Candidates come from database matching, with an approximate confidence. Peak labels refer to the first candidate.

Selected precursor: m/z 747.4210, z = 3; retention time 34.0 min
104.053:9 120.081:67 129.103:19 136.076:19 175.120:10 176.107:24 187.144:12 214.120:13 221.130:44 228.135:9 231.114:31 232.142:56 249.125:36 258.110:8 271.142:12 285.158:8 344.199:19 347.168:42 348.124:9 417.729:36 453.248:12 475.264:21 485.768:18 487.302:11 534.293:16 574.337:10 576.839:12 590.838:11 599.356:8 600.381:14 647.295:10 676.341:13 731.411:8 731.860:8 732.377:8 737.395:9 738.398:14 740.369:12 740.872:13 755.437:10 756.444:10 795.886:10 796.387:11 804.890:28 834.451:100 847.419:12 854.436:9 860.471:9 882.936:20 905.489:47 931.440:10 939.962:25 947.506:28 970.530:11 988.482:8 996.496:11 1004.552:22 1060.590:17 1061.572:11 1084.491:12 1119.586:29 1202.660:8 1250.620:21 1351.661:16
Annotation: 175.120 -> y1; 487.302 -> y5; 600.381 -> y6; 860.471 -> y8; 947.506 -> y9; 1060.590 -> y10; 214.120 -> b2; 970.530 -> b9; 485.768 -> b9^2; 534.293 -> b10^2; 590.838 -> b11^2; 104.053 -> imm(M)
Peptide matches:
* VNIVVHGHNPLLSEMIVAAAR, 0.90
Mods: none; Elemental formula: C99H166N30O27S; Mass error: +6.8 ppm; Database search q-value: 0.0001; Protein match: Carbon monoxide dehydrogenase (SAMN02745219_00981, A0A1M6DNC7); Observed mass: 2239.241 Da

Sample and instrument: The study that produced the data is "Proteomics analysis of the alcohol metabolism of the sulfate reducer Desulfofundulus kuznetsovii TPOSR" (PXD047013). The sample comes from Desulfofundulus sp. TPOSR. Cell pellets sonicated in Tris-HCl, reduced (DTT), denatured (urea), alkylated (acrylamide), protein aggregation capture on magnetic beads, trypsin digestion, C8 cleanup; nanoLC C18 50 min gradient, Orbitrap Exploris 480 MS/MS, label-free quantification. Experimental condition: strain: TPOSR (DSM 110707); genome: GCF_011393055.1; material: cells; treatment: lactate (20 mM) as electron donor; time: mid-exponential phase. Cleavage enzyme: trypsin. Data were collected with HCD fragmentation on Orbitrap Exploris 480.